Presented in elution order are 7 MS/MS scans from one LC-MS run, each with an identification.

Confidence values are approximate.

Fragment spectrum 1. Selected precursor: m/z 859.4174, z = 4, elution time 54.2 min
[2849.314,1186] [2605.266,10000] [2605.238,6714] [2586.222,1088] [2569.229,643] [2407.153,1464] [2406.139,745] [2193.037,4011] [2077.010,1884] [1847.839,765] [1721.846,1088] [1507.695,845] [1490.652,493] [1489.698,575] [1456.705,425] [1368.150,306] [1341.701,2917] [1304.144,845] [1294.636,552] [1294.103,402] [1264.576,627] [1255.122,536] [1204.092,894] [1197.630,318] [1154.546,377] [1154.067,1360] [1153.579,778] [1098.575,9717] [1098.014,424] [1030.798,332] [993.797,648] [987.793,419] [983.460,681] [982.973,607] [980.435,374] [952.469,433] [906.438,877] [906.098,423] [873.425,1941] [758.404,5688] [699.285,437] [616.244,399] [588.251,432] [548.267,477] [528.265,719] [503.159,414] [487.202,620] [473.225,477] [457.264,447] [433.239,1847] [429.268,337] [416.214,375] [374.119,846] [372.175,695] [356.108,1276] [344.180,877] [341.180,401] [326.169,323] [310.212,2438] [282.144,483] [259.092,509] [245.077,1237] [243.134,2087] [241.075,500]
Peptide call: ITLEEDEPTTLDLNEHQDGSVPKDPIDQSAK, probability 99%
Bonds covered: 16 of 30
Protein: 6-phosphofructo-2-kinase domain-containing protein (SMACR_02421, A0A8S8ZI60)
Protein's organism: Sordaria macrospora
Measured neutral mass: 3433.640 Da
Residues whose order the peaks leave open: I1-E4, D6-E7, P8-T9, D12-L13, N14-E15, H16-Q17, G19-S20, P22-K23, P25-I26, Q28-K31
Fragment matches:
m/z 243.134: internal LE
m/z 245.077: internal ED
m/z 259.092: internal EE
m/z 310.212: b(3)-H2O
m/z 326.169: internal DPI
m/z 341.180: internal PKD
m/z 344.180: internal TLE
m/z 356.108: internal EED-H2O
m/z 372.175: internal LEE
m/z 374.119: internal EED
m/z 416.214: y(4)-NH3
m/z 429.268: a(4)
m/z 433.239: y(4)
m/z 457.264: b(4)
m/z 473.225: internal TLEE
m/z 487.202: internal LEED
m/z 503.159: internal EEDE
m/z 528.265: internal PTTLD
m/z 548.267: y(5)
m/z 758.404: y(7)
m/z 873.425: y(8)
m/z 982.973: y(18)++
m/z 1098.575: y(10)
m/z 1153.579: y(21)++
m/z 1197.630: y(11)
m/z 1204.092: y(22)++
m/z 1294.636: y(24)-NH3++
m/z 1341.701: y(13)
m/z 1456.705: y(14)
m/z 1489.698: y(27)++
m/z 1721.846: y(16)
m/z 2193.037: y(20)
m/z 2407.153: y(22)
m/z 2605.266: y(24)
m/z 2849.314: y(26)

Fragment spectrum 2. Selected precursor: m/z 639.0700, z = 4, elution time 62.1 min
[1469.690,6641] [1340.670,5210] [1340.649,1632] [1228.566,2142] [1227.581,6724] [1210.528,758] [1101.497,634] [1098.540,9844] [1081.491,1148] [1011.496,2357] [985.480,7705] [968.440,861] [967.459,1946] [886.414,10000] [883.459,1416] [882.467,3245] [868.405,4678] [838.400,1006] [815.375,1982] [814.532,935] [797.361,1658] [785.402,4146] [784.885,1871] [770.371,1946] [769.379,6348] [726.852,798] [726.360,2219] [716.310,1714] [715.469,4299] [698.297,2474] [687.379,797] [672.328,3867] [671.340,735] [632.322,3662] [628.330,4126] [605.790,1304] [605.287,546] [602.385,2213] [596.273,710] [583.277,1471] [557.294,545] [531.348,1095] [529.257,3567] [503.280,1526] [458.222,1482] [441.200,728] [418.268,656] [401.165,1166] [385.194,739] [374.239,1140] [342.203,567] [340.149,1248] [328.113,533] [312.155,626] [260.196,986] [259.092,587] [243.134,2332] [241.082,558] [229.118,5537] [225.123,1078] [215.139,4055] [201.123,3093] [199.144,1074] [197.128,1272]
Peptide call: EEVKDDVAVVEIESELHEENLK, probability 99%
Bonds covered: 14 of 21
Measured neutral mass: 2552.251 Da
Residues whose order the peaks leave open: V3-D6, V10-E11, S14-E15, L21-K22
Fragment matches:
m/z 199.144: internal VV
m/z 201.123: internal EV-CO
m/z 215.139: internal EI-CO
m/z 225.123: internal EI-H2O
m/z 229.118: internal EV
m/z 241.082: b(2)-H2O
m/z 243.134: internal EI
m/z 259.092: b(2)
m/z 260.196: y(2)
m/z 340.149: b(3)-H2O
m/z 342.203: internal VEI
m/z 374.239: y(3)
m/z 385.194: y(6)++
m/z 401.165: internal DDVA
m/z 458.222: internal VKDD
m/z 503.280: y(4)
m/z 583.277: b(5)-H2O
m/z 605.287: y(10)-H2O++
m/z 632.322: y(5)
m/z 698.297: b(6)-H2O
m/z 716.310: b(6)
m/z 726.360: y(12)-H2O++
m/z 726.852: y(12)-NH3++
m/z 769.379: y(6)
m/z 784.885: y(13)++
m/z 797.361: b(7)-H2O
m/z 815.375: b(7)
m/z 868.405: b(8)-H2O
m/z 882.467: y(7)
m/z 886.414: b(8)
m/z 985.480: b(9)
m/z 1098.540: y(9)
m/z 1227.581: y(10)
m/z 1340.670: y(11)
Probable co-eluting peptide: KSEGAAGALNSDVLAIASLK [z=3] - y(5) 531.348, y(6) 602.385, b(8) 672.328, y(7) 715.469, y(8) 814.532

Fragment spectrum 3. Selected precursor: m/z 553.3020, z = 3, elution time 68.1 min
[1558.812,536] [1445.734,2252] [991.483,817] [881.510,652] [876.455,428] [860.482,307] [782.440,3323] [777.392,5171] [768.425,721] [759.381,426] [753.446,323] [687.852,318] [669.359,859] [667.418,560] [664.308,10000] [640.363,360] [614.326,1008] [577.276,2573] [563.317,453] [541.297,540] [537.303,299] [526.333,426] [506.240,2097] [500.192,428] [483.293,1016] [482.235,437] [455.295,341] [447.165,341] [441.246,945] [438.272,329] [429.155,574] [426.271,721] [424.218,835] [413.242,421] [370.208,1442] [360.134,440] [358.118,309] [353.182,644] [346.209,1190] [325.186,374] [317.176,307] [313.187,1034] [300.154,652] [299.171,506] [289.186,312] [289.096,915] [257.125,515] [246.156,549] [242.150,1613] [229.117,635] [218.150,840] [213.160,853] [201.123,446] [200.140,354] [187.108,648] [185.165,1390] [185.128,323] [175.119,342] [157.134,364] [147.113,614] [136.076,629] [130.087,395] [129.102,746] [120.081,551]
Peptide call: IQGAIALDVLSAC[+57.0215]GAAK, probability 99%
Bonds covered: 14 of 16
Protein: CFEM domain-containing protein (SMACR_08019, A0A8S8ZT60)
Protein's organism: Sordaria macrospora
Measured neutral mass: 1656.884 Da
Residues whose order the peaks leave open: I1-Q2, A6-L7
Fragment matches:
m/z 129.102: y(1)-H2O
m/z 130.087: y(1)-NH3
m/z 147.113: y(1)
m/z 157.134: internal AI-CO
m/z 185.128: internal AI
m/z 185.165: internal VL-CO
m/z 200.140: y(2)-H2O
m/z 201.123: y(2)-NH3
m/z 213.160: internal VL
m/z 218.150: y(2)
m/z 229.117: internal LD
m/z 242.150: b(2)
m/z 257.125: internal QGA
m/z 289.096: internal AC[+57.0215]G
m/z 289.186: y(3)
m/z 299.171: b(3)
m/z 300.154: internal ALD
m/z 313.187: internal GAIA
m/z 346.209: y(4)
m/z 353.182: b(4)-NH3
m/z 360.134: internal AC[+57.0215]GA
m/z 370.208: b(4)
m/z 413.242: internal IALD
m/z 455.295: a(5)
m/z 483.293: b(5)
m/z 506.240: y(5)
m/z 537.303: b(6)-NH3
m/z 577.276: y(6)
m/z 664.308: y(7)
m/z 667.418: b(7)
m/z 759.381: y(8)-H2O
m/z 777.392: y(8)
m/z 782.440: b(8)
m/z 876.455: y(9)
m/z 881.510: b(9)
m/z 991.483: y(10)

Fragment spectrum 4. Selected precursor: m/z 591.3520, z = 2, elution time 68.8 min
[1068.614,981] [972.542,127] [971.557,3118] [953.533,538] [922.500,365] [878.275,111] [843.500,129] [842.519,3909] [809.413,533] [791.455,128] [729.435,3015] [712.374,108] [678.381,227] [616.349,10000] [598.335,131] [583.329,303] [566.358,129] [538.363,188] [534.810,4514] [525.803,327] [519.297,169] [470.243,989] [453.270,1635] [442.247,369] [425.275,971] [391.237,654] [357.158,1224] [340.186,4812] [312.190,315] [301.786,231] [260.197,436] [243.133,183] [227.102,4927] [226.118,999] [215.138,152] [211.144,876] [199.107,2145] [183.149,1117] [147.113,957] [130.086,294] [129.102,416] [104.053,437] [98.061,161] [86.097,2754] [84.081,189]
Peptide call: IPEIIPQMLK, probability 99%
Bonds covered: 9 of 9
Protein: Isoleucine--tRNA ligase, cytoplasmic (SMACR_07812, A0A8S8ZH26)
Protein's organism: Sordaria macrospora
Measured neutral mass: 1180.689 Da
Residues whose order the peaks leave open: none
Fragment matches:
m/z 84.081: imm K-NH3
m/z 86.097: imm L/I
m/z 104.053: imm M
m/z 129.102: y(1)-H2O
m/z 130.086: y(1)-NH3
m/z 147.113: y(1)
m/z 183.149: a(2)
m/z 199.107: internal PE-CO
m/z 211.144: b(2)
m/z 215.138: internal EI-CO
m/z 226.118: internal PQ
m/z 227.102: internal PE
m/z 243.133: internal EI
m/z 260.197: y(2)
m/z 312.190: a(3)
m/z 340.186: b(3)
m/z 357.158: internal PQM
m/z 391.237: y(3)
m/z 425.275: a(4)
m/z 453.270: b(4)
m/z 470.243: internal IPQM
m/z 519.297: y(4)
m/z 525.803: y(9)-H2O++
m/z 534.810: y(9)++
m/z 538.363: a(5)
m/z 566.358: b(5)
m/z 616.349: y(5)
m/z 678.381: internal PEIIPQ
m/z 729.435: y(6)
m/z 791.455: b(7)
m/z 842.519: y(7)
m/z 922.500: b(8)
m/z 971.557: y(8)
m/z 1068.614: y(9)

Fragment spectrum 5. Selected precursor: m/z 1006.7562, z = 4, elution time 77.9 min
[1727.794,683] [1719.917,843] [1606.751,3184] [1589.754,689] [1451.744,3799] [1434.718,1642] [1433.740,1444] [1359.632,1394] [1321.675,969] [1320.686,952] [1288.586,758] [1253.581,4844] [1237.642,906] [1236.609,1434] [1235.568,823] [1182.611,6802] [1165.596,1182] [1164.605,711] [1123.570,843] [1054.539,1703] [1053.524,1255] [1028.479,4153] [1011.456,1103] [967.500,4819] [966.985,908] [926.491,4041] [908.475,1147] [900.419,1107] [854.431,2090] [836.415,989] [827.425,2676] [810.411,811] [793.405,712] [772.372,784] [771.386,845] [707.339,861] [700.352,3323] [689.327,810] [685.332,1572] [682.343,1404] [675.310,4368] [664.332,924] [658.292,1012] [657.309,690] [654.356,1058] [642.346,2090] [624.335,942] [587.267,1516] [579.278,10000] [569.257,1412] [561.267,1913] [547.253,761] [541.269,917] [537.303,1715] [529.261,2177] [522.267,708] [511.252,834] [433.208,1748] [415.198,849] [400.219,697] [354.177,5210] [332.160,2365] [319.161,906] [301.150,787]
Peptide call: LSQAELGQVQQPTAPVAPATTSELPQQPAYSQQPYATQ, probability 90%
Bonds covered: 12 of 37
Protein: MARVEL domain-containing protein (SMACR_03005, A0A8S8ZMC2)
Protein's organism: Sordaria macrospora
Measured neutral mass: 4022.996 Da
Residues whose order the peaks leave open: L1-A4, G7-Q8, P12-A14, P15-L24, P25-Q27, P28-Q32, P34-Y35, A36-Q38
Fragment matches:
m/z 301.150: y(3)-H2O
m/z 319.161: y(3)
m/z 332.160: internal PAY
m/z 354.177: internal QQP
m/z 400.219: b(4)
m/z 433.208: internal PYAT
m/z 511.252: b(5)-H2O
m/z 522.267: internal PQQPA
m/z 529.261: b(5)
m/z 537.303: internal PTAPVA
m/z 547.253: internal PAYSQ
m/z 561.267: y(5)-H2O
m/z 579.278: y(5)
m/z 587.267: internal PATTSE
m/z 624.335: b(6)-H2O
m/z 642.346: b(6)
m/z 675.310: internal PAYSQQ
m/z 682.343: b(7)-NH3
m/z 685.332: internal PQQPAY
m/z 689.327: y(6)-H2O
m/z 707.339: y(6)
m/z 827.425: b(8)
m/z 908.475: b(9)-H2O
m/z 926.491: b(9)
m/z 1164.605: b(11)-H2O
m/z 1182.611: b(11)
m/z 1235.568: y(11)-H2O
m/z 1253.581: y(11)
m/z 1433.740: b(14)-H2O
m/z 1434.718: b(14)-NH3
m/z 1451.744: b(14)
m/z 1606.751: y(14)

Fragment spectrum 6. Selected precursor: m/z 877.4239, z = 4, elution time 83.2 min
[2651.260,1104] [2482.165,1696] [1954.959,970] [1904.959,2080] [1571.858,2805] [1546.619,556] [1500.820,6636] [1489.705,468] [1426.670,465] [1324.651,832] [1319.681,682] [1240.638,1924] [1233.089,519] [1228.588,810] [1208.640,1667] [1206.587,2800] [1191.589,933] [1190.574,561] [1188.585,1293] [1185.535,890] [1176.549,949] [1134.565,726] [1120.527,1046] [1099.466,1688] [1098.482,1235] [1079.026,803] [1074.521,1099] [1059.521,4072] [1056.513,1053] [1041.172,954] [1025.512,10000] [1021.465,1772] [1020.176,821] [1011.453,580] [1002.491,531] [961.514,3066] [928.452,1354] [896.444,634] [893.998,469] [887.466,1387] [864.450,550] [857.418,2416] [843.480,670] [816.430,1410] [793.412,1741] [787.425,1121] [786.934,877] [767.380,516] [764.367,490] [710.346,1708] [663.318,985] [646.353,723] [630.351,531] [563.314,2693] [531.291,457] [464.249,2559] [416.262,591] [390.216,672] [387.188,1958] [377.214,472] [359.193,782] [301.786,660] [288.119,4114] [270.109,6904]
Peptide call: DTAVYDTDFPILHNPRPDDVSLPAFM[+15.9949]VSTTR, probability 90%
Bonds covered: 10 of 30
Protein: Indoleamine 2,3-dioxygenase (SMACR_08377, A0A8S8ZL20)
Protein's organism: Sordaria macrospora
Measured neutral mass: 3505.666 Da
Residues whose order the peaks leave open: D1-A3, Y5-N14, P15-L22, T29-R31
Fragment matches:
m/z 270.109: b(3)-H2O
m/z 288.119: b(3)
m/z 359.193: a(4)
m/z 377.214: y(3)
m/z 387.188: b(4)
m/z 464.249: y(4)
m/z 563.314: y(5)
m/z 646.353: y(6)-CH4SO
m/z 710.346: y(6)
m/z 857.418: y(7)
m/z 928.452: y(8)
m/z 961.514: y(9)-CH4SO
m/z 1025.512: y(9)
m/z 1176.549: b(21)-NH3++
m/z 1233.089: b(22)-NH3++
m/z 1904.959: y(17)
m/z 2482.165: b(22)

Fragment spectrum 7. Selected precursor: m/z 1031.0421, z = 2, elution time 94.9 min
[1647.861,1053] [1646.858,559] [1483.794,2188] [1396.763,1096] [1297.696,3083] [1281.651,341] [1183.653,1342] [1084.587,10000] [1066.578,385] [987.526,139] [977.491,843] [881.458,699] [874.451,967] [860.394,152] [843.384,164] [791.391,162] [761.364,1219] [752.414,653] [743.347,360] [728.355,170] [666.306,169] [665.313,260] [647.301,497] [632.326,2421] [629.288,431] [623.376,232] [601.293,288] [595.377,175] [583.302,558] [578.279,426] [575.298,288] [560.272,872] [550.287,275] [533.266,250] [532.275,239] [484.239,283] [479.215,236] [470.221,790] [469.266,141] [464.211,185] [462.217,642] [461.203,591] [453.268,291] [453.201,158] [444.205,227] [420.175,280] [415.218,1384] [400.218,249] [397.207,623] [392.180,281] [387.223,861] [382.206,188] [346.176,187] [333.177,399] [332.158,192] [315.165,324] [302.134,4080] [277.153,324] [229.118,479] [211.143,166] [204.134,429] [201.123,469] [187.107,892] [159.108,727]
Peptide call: SVDLYSVNVPLLEGLEEGK, probability 99%
Bonds covered: 16 of 18
Protein: Survival protein SurE-like phosphatase/nucleotidase domain-containing protein (SMACR_03377, A0A8S8ZWI1)
Protein's organism: Sordaria macrospora
Measured neutral mass: 2060.070 Da
Residues whose order the peaks leave open: S1-V2, G18-K19
Fragment matches:
m/z 187.107: b(2)
m/z 201.123: internal DL-CO
m/z 204.134: y(2)
m/z 211.143: internal PL
m/z 229.118: internal DL
m/z 277.153: internal LY
m/z 302.134: b(3)
m/z 315.165: y(3)-H2O
m/z 333.177: y(3)
m/z 387.223: a(4)
m/z 392.180: internal DLY
m/z 397.207: b(4)-H2O
m/z 400.218: internal SVNV
m/z 415.218: b(4)
m/z 444.205: y(4)-H2O
m/z 453.268: internal PLLE
m/z 462.217: y(4)
m/z 464.211: internal YSVN
m/z 479.215: internal DLYS
m/z 550.287: a(5)
m/z 560.272: b(5)-H2O
m/z 575.298: y(5)
m/z 578.279: b(5)
m/z 623.376: internal PLLEGL
m/z 632.326: y(6)
m/z 647.301: b(6)-H2O
m/z 665.313: b(6)
m/z 743.347: y(7)-H2O
m/z 761.364: y(7)
m/z 874.451: y(8)
m/z 977.491: b(9)
m/z 987.526: y(9)
m/z 1066.578: y(10)-H2O
m/z 1084.587: y(10)
m/z 1183.653: y(11)
m/z 1297.696: y(12)
m/z 1396.763: y(13)
m/z 1483.794: y(14)
m/z 1646.858: y(15)
m/z 1647.861: y(15) iso1

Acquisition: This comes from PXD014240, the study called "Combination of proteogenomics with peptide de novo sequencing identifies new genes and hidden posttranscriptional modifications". The sample was taken from Sordaria macrospora. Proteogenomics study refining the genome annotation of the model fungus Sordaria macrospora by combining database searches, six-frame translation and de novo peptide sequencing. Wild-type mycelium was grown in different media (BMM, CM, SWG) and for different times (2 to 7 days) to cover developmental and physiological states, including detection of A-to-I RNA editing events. Sample conditions: strain: R19027 (wild type); genotype: wild type; genome: PRJNA391581; material: mycelium; time: 7 days; medium: BMM liquid medium; method: trypsin digestion, pH 8. Enzymatic digestion was performed using trypsin.